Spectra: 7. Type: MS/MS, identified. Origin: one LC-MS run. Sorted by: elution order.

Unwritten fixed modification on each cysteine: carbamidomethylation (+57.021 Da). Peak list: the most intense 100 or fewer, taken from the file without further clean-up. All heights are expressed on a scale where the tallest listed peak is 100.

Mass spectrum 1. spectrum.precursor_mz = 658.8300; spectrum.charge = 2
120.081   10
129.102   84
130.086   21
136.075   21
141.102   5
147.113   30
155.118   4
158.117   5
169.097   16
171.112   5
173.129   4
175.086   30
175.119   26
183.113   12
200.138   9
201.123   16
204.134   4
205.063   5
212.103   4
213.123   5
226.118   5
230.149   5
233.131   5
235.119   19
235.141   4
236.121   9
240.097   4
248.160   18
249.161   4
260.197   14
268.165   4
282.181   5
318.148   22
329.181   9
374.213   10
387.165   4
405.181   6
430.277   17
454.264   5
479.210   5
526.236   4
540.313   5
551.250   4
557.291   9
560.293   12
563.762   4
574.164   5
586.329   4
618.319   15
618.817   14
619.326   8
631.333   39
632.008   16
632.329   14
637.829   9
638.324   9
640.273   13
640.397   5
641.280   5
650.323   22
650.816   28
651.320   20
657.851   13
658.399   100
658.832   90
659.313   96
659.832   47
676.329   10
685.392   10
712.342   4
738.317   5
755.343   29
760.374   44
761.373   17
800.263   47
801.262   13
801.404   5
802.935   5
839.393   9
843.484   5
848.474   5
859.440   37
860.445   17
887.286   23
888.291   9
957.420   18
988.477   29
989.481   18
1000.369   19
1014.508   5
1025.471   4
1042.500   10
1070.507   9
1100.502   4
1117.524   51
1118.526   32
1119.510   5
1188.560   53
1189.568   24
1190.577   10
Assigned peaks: 175.119 -> y1 | 374.213 -> y3 | 560.293 -> y4 | 631.333 -> y5 | 760.374 -> y6 | 859.440 -> y7 | 988.477 -> y8 | 1117.524 -> y9 | 1188.560 -> y10 | 200.138 -> b2 | 329.181 -> b3 | 557.291 -> b5 | 1100.502 -> y9-NH3 | 183.113 -> b2-NH3 | 650.323 -> prec-NH3 2+ | 658.832 -> prec 2+ | 387.165 -> internal-Q[Deamidated]AW | 761.373 -> y6 13C | 860.445 -> y7 13C | 989.481 -> y8 13C | 1118.526 -> y9 13C | 1189.568 -> y10 13C | 1190.577 -> y10 13C2
Ranking:
  KAEEVQ[Deamidated]AWAQR: almost certain

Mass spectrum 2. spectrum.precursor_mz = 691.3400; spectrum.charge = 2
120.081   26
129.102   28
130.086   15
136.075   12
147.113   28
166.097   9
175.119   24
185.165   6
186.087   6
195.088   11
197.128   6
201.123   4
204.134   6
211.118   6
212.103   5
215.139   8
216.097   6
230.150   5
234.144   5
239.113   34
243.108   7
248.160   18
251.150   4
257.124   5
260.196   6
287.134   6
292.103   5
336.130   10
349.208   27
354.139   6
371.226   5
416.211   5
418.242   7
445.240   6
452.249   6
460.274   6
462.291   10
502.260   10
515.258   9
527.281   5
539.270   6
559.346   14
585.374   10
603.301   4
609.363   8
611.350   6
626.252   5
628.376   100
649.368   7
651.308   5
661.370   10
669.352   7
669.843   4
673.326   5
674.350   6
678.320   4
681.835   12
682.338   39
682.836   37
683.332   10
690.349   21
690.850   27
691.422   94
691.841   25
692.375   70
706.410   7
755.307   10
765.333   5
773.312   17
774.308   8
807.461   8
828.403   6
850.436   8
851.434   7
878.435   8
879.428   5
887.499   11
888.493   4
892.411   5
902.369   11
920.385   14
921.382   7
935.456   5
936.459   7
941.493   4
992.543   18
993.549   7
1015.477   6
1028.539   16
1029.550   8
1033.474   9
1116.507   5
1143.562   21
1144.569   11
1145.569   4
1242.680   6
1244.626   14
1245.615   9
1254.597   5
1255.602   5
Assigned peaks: 147.113 -> y1 | 248.160 -> y2 | 349.208 -> y3 | 462.291 -> y4 | 609.363 -> y5 | 1028.539 -> y9 | 1143.562 -> y10 | 1244.626 -> y11 | 239.113 -> b2 | 354.139 -> b3 | 626.252 -> b6 | 773.312 -> b7 | 920.385 -> b8 | 1033.474 -> b9 | 129.102 -> y1-H2O | 130.086 -> y1-NH3 | 230.150 -> y2-H2O | 336.130 -> b3-H2O | 755.307 -> b7-H2O | 902.369 -> b8-H2O | 1015.477 -> b9-H2O | 1116.507 -> b10-H2O | 211.118 -> a2 | 682.338 -> prec-H2O 2+ | 120.081 -> imm F | 682.836 -> prec-H2O 2+ 13C | 683.332 -> prec-H2O 2+ 13C2 | 921.382 -> b8 13C | 1029.550 -> y9 13C | 1144.569 -> y10 13C | 1145.569 -> y10 13C2
Ranking:
  HTN[Deamidated]GSQFFITTK: almost certain

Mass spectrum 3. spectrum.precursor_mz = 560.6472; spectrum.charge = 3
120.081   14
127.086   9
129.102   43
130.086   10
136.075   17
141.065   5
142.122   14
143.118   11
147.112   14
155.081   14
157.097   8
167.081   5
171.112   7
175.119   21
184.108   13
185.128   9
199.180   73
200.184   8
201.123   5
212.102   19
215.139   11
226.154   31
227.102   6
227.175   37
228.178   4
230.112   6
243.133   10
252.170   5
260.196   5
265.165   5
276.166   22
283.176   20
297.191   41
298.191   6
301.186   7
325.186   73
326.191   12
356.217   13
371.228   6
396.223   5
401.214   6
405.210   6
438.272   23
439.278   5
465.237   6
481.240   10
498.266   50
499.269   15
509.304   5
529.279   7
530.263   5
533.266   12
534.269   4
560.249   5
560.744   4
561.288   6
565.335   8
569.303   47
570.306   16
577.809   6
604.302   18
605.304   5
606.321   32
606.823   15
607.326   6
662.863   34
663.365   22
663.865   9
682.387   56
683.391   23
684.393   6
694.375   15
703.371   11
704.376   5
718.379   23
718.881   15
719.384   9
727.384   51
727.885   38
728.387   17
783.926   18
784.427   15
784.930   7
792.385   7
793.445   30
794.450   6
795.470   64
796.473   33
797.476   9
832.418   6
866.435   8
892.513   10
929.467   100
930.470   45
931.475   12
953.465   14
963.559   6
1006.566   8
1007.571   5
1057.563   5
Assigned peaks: 175.119 -> y1 | 276.166 -> y2 | 405.210 -> y3 | 533.266 -> y4 | 604.302 -> y5 | 703.371 -> y6 | 832.418 -> y7 | 929.467 -> y8 | 465.237 -> y8 2+ | 1057.563 -> y9 | 529.279 -> y9 2+ | 577.809 -> y10 2+ | 606.321 -> y11 2+ | 662.863 -> y12 2+ | 727.384 -> y13 2+ | 783.926 -> y14 2+ | 227.175 -> b2 | 356.217 -> b3 | 569.303 -> y10-NH3 2+ | 718.379 -> y13-H2O 2+ | 565.335 -> b11-H2O 2+ | 694.375 -> b13-NH3 2+ | 199.180 -> a2 | 127.086 -> internal-GP-CO | 143.118 -> internal-LG-CO | 155.081 -> internal-GP | 171.112 -> internal-LG | 215.139 -> internal-LE-CO | 226.154 -> internal-PK | 227.102 -> internal-PE | 243.133 -> internal-LE | 283.176 -> internal-GPK | 200.184 -> a2 13C | 228.178 -> b2 13C | 534.269 -> y4 13C | 605.304 -> y5 13C | 606.823 -> y11 2+ 13C | 607.326 -> y11 2+ 13C2 | 663.365 -> y12 2+ 13C | 663.865 -> y12 2+ 13C2 | 704.376 -> y6 13C | 718.881 -> y13-H2O 2+ 13C | 719.384 -> y13-H2O 2+ 13C2 | 727.885 -> y13 2+ 13C | 728.387 -> y13 2+ 13C2 | 784.427 -> y14 2+ 13C | 784.930 -> y14 2+ 13C2 | 930.470 -> y8 13C | 931.475 -> y8 13C2
Ranking:
  LLELGPKPEVAQQ[Deamidated]TR: highly likely

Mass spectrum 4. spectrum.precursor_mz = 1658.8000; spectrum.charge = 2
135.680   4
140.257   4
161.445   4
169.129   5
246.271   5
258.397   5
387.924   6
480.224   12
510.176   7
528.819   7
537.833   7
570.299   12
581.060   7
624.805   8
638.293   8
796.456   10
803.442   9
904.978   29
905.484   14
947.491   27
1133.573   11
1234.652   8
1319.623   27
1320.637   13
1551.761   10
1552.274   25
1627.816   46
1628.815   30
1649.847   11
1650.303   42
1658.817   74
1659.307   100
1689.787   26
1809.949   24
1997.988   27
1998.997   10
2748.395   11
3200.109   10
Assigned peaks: 570.299 -> y5 | 796.456 -> y7 | 1234.652 -> y10 | 1627.816 -> y14 | 1997.988 -> y18 | 1551.761 -> y28 2+ | 480.224 -> b4 | 638.293 -> b6 | 947.491 -> b9 | 1133.573 -> b10 | 1319.623 -> b12 | 1689.787 -> b16 | 1650.303 -> prec-NH3 2+ | 1658.817 -> prec 2+ | 1320.637 -> b12 13C | 1552.274 -> y28 2+ 13C | 1628.815 -> y14 13C | 1659.307 -> prec 2+ 13C | 1998.997 -> y18 13C
Ranking:
  VDHQTGPIVWGEPGTN[Deamidated]GQHAFYQLIHQGTK: highly likely

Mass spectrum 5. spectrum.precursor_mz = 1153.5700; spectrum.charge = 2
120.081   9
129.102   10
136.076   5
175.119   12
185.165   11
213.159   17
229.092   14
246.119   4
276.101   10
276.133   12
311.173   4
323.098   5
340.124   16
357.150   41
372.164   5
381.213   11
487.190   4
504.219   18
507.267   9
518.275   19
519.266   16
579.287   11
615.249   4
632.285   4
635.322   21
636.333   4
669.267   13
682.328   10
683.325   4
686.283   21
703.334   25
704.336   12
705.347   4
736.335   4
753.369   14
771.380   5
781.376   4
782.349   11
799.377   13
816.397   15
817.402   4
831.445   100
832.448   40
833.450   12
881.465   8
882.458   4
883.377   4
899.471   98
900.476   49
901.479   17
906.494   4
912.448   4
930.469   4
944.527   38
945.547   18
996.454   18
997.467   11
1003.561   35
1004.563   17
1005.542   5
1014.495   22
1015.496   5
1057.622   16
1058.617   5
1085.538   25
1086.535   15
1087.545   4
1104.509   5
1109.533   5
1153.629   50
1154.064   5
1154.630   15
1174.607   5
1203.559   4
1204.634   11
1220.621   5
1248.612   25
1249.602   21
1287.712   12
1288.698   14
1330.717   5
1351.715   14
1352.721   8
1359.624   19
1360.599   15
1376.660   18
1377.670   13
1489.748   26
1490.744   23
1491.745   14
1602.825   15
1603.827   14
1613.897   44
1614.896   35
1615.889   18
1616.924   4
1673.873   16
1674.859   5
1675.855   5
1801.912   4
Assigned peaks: 381.213 -> y3 | 518.275 -> y4 | 899.471 -> y8 | 1014.495 -> y9 | 1085.538 -> y10 | 1248.612 -> y11 | 1376.660 -> y12 | 1489.748 -> y13 | 1602.825 -> y14 | 1673.873 -> y15 | 1801.912 -> y16 | 229.092 -> b2 | 357.150 -> b3 | 504.219 -> b4 | 632.285 -> b5 | 816.397 -> b7 | 1220.621 -> b10 | 129.102 -> y1-H2O | 882.458 -> y8-NH3 | 1359.624 -> y12-NH3 | 340.124 -> b3-NH3 | 487.190 -> b4-NH3 | 615.249 -> b5-NH3 | 686.283 -> b6-NH3 | 799.377 -> b7-NH3 | 912.448 -> b8-NH3 | 1203.559 -> b10-NH3 | 276.133 -> internal-QF | 311.173 -> internal-PVN | 372.164 -> internal-AHY | 519.266 -> internal-PVNAH | 682.328 -> internal-PVNAHY | 120.081 -> imm F | 136.076 -> imm Y | 683.325 -> internal-PVNAHY 13C | 817.402 -> b7 13C | 900.476 -> y8 13C | 901.479 -> y8 13C2 | 1015.496 -> y9 13C | 1086.535 -> y10 13C | 1087.545 -> y10 13C2 | 1377.670 -> y12 13C | 1490.744 -> y13 13C | 1491.745 -> y13 13C2 | 1603.827 -> y14 13C
Ranking:
  NNQFQALLQYADPVNAHYAK via the M+1 peak: highly likely

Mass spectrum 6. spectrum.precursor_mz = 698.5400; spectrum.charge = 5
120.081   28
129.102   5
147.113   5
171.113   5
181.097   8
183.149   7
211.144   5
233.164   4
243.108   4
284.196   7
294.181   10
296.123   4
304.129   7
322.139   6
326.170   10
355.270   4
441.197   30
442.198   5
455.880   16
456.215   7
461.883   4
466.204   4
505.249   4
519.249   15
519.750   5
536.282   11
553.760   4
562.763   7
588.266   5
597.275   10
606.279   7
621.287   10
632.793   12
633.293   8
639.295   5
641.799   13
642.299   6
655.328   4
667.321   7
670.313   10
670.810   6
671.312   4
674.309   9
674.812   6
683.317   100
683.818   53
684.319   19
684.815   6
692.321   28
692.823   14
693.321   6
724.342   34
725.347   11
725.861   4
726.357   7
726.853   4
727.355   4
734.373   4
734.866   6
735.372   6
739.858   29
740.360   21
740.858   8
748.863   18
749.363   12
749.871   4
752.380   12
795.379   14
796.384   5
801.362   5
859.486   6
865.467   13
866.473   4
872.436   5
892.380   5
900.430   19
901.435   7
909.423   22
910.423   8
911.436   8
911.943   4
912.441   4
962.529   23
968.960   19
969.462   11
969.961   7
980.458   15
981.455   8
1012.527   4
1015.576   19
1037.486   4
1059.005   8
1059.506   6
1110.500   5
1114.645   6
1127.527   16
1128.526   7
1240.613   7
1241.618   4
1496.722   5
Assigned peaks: 147.113 -> y1 | 294.181 -> y2 | 536.282 -> y4 | 667.321 -> y5 | 724.342 -> y6 | 795.379 -> y7 | 909.423 -> y8 | 980.458 -> y9 | 1127.527 -> y10 | 1240.613 -> y11 | 801.362 -> b6 | 900.430 -> b7 | 1037.486 -> b8 | 519.249 -> b8 2+ | 562.763 -> b9 2+ | 606.279 -> b10 2+ | 641.799 -> b11 2+ | 692.321 -> b12 2+ | 461.883 -> b12 3+ | 1496.722 -> b13 | 748.863 -> b13 2+ | 968.960 -> b17 2+ | 129.102 -> y1-H2O | 1110.500 -> y10-NH3 | 553.760 -> b9-H2O 2+ | 597.275 -> b10-H2O 2+ | 632.793 -> b11-H2O 2+ | 683.317 -> b12-H2O 2+ | 739.858 -> b13-H2O 2+ | 1059.005 -> b19-H2O 2+ | 872.436 -> a7 | 183.149 -> internal-IP-CO | 211.144 -> internal-IP | 243.108 -> internal-NQ | 326.170 -> internal-PLD | 441.197 -> internal-PLDD | 639.295 -> internal-PLDDPT | 120.081 -> imm F | 442.198 -> internal-PLDD 13C | 519.750 -> b8 2+ 13C | 633.293 -> b11-H2O 2+ 13C | 642.299 -> b11 2+ 13C | 683.818 -> b12-H2O 2+ 13C | 684.319 -> b12-H2O 2+ 13C2 | 684.815 -> b12-H2O 2+ 13C3 | 692.823 -> b12 2+ 13C | 693.321 -> b12 2+ 13C2 | 725.347 -> y6 13C | 726.357 -> y6 13C2 | 727.355 -> y6 13C3 | 740.360 -> b13-H2O 2+ 13C | 740.858 -> b13-H2O 2+ 13C2 | 749.363 -> b13 2+ 13C | 749.871 -> b13 2+ 13C2 | 796.384 -> y7 13C | 901.435 -> b7 13C | 910.423 -> y8 13C | 969.462 -> b17 2+ 13C | 969.961 -> b17 2+ 13C2 | 981.455 -> y9 13C | 1059.506 -> b19-H2O 2+ 13C | 1128.526 -> y10 13C | 1241.618 -> y11 13C
Ranking:
  RNEHTYVHSSATIPLDDPTLLFANAGMNQFK via the M+1 peak: highly likely

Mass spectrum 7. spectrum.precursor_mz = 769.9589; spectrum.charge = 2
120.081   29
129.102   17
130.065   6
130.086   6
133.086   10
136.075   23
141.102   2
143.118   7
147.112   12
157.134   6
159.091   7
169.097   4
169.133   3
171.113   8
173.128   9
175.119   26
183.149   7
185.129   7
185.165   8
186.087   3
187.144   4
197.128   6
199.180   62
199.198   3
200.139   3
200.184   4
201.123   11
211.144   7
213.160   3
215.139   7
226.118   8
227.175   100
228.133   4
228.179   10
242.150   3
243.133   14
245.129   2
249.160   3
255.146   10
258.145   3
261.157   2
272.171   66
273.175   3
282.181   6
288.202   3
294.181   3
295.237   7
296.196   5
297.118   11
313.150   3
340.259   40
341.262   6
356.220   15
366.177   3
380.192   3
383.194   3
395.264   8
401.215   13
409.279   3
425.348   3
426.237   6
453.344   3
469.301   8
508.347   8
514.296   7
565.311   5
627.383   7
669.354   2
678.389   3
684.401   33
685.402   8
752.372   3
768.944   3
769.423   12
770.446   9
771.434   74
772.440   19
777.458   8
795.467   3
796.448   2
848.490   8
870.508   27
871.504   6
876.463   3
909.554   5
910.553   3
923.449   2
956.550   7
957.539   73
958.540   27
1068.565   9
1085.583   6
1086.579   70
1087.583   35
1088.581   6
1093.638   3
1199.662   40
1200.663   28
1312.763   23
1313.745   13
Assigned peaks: 175.119 -> y1 | 272.171 -> y2 | 401.215 -> y3 | 514.296 -> y4 | 627.383 -> y5 | 684.401 -> y6 | 870.508 -> y8 | 957.539 -> y9 | 1086.579 -> y10 | 1199.662 -> y11 | 227.175 -> b2 | 340.259 -> b3 | 453.344 -> b4 | 255.146 -> y2-NH3 | 1068.565 -> y10-H2O | 199.180 -> a2 | 425.348 -> a4 | 143.118 -> internal-GL-CO | 171.113 -> internal-GL | 215.139 -> internal-LE-CO | 243.133 -> internal-LE | 258.145 -> internal-SGL | 356.220 -> internal-LLE | 469.301 -> internal-LLLE | 200.184 -> a2 13C | 228.179 -> b2 13C | 273.175 -> y2 13C | 341.262 -> b3 13C | 685.402 -> y6 13C | 871.504 -> y8 13C | 958.540 -> y9 13C | 1087.583 -> y10 13C | 1088.581 -> y10 13C2 | 1200.663 -> y11 13C
Ranking:
  LLLLESVSGLLQ[Deamidated]PR: almost certain

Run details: Origin (species): Homo sapiens. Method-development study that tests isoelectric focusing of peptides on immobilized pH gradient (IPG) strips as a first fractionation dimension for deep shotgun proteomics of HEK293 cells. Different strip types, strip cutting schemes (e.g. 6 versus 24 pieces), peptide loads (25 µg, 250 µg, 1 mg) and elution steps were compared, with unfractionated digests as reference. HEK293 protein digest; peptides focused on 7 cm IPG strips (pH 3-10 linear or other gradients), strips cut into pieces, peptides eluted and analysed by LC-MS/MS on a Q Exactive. Recorded for this sample: run type: fraction series; strain: HEK293; material: cells; dose: 250 µg peptide; fraction: 05. Proteins were proteolysed with trypsin. Ion dissociation was performed by HCD.